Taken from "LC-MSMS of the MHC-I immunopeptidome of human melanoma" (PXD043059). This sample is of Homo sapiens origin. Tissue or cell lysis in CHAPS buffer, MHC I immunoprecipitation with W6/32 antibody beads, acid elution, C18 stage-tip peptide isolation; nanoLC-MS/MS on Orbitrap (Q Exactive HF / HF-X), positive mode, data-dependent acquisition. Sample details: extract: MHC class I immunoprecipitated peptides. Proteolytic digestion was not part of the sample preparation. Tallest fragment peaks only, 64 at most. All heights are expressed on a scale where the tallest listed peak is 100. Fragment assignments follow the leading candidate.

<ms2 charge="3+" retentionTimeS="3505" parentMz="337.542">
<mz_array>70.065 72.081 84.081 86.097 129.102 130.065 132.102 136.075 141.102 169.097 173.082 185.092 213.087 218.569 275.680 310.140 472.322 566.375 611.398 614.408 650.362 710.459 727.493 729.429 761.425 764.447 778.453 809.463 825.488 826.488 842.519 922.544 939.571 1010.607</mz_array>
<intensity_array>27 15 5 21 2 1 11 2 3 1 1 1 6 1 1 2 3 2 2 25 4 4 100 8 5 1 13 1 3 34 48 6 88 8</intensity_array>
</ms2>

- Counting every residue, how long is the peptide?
  Its length is 9 residues.

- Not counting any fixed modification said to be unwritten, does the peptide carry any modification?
  No modifications to list.

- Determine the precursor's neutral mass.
  Using (m/z − 1.00728) × 3, the mass is 1009.604 Da.

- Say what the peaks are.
  - y1, 132.102
- y4, 472.322
- y6, 727.493
- y7, 842.519
- y8, 939.571
- b2, 169.097
- y5-17, 611.398
- y6-17, 710.459
- y7-17, 825.488
- y8-17, 922.544
- a2, 141.102
- precursor, 1010.607
- internal-PD-28, 185.092
- internal-PD, 213.087
- imm(P), 70.065
- imm(V), 72.081
- imm(L/I), 86.097

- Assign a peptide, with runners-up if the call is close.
  APDVRLRAL
Confidence: 0.99

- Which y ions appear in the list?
  y1, y4, y6, y7 and y8.

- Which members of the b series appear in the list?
  b2.

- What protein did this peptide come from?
  Talin-1 (TLN1, Q9Y490), residues 2229 to 2237.

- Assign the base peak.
  The m/z 727.493 peak is y6, meaning the last 6 residues (VRLRAL), charge 1+.